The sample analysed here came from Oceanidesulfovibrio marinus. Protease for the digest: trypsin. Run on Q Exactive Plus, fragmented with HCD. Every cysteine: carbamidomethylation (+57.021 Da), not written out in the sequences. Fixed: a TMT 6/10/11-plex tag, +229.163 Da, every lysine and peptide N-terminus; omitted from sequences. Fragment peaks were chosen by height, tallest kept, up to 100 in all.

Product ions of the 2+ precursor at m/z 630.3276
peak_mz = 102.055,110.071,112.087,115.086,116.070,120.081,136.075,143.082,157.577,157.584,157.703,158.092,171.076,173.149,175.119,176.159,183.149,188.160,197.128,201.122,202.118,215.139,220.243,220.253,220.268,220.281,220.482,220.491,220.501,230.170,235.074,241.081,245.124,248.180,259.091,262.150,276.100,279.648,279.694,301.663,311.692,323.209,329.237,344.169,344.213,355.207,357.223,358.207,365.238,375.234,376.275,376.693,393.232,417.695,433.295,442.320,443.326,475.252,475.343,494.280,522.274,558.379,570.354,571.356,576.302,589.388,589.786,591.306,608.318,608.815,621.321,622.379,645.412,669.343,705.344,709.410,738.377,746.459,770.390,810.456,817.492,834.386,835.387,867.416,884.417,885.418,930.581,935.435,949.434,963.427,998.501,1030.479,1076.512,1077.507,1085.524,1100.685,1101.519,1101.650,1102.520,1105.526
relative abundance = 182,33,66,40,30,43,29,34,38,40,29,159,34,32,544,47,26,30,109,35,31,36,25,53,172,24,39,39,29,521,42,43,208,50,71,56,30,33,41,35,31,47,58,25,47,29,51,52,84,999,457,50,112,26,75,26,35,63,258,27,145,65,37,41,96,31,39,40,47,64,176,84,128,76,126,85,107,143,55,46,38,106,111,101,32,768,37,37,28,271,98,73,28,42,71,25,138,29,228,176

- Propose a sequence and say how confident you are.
  YEFTDLSR, high, 99%

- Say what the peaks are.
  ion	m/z
y1	175.119
y2	262.150
y3	375.234
y5	591.306
y6	738.377
y7	867.416
b1	393.232
b2	522.274
b3	669.343
b4	770.390
b5	885.418
b6	998.501
b7	1085.524
y1-NH3	158.092
y2-NH3	245.124
y3-H2O	357.223
y3-NH3	358.207
a1	365.238
a2	494.280
prec-H2O 2+	621.321
int LS	201.122
imm E	102.055
imm R-NH3	112.087
imm F	120.081
imm Y	136.075
intact tag	230.170

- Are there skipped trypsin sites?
  No, none.

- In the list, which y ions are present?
  y1, y2, y3, y5, y6 and y7.

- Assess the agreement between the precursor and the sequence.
  Compared with the calculated m/z (630.3271), the error amounts to +0.8 ppm.